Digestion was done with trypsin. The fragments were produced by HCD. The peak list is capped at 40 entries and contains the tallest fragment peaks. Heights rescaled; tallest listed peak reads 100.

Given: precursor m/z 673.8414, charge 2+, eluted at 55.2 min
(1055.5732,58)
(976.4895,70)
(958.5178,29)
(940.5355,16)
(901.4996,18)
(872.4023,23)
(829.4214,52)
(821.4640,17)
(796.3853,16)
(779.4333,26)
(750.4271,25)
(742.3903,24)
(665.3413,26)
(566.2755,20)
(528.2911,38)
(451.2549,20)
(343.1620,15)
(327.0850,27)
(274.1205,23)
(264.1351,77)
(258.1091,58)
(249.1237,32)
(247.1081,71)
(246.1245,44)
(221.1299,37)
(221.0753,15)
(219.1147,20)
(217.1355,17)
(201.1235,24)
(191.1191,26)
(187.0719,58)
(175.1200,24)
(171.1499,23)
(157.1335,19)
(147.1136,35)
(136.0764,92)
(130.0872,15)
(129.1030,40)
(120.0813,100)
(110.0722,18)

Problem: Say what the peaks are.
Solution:
| m/z | ion |
|---|---|
| 175.1200 | y1 +R |
| 742.3903 | y6 |
| 829.4214 | y7 +S |
| 976.4895 | y8 +F |
| 187.0719 | b2 +GE |
| 258.1091 | b3 +A |
| 120.0813 | F immonium |
| 136.0764 | Y immonium |

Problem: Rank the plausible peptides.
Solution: GEAIFSGYVFTR
Probability correct: 0.99
Close rivals: none in contention

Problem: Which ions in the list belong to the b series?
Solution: b2 and b3.

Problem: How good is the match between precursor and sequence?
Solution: Since the calculated m/z is 673.8406, the error works out to +1.2 ppm.

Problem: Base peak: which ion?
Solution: m/z 120.0813 corresponds to F immonium, i.e. the immonium ion of phenylalanine.